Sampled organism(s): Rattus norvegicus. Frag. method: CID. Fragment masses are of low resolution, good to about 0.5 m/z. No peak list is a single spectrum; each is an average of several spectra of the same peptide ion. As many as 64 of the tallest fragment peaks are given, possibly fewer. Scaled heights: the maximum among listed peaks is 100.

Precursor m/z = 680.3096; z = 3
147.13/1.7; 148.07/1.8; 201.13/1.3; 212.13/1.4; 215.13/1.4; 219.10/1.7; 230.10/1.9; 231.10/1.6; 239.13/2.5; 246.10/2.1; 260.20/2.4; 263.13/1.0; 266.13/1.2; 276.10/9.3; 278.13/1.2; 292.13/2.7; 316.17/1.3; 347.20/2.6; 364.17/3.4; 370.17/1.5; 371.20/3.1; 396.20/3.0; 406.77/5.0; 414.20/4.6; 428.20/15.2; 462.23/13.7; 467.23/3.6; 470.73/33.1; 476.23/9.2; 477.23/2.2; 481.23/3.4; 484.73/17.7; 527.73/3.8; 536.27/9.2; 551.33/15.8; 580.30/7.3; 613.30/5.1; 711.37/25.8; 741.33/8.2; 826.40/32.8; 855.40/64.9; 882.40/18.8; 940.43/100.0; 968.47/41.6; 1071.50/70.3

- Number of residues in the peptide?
  18 residues long.

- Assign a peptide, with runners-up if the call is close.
  GAM[+15.9949]VTHQNIMNDC[+57.0215]SGFIK
Estimated probability: 0.99
Runners-up: nothing close

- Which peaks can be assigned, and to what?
  y1: 147.13
y2: 260.20
b3: 276.10
b7^2+: 371.20
b8^2+: 428.20
y8^2+: 470.73
b5: 476.23
b5 isotope: 477.23
b9^2+: 484.73
y9^2+: 536.27
y5: 551.33
b6: 613.30
y6: 711.37
b7: 741.33
y7: 826.40
b8: 855.40
y15^2+: 882.40
y8: 940.43
b9: 968.47
y9: 1071.50

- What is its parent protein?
  Long-chain-fatty-acid--CoA ligase 1 (Acsl1, P18163), residues 286 to 303.

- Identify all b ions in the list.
  b3, b5, b6, b7, b8 and b9.

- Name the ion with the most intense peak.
  The ion y8 accounts for m/z 940.43: the last 8 residues (NDCSGFIK), charge 1+.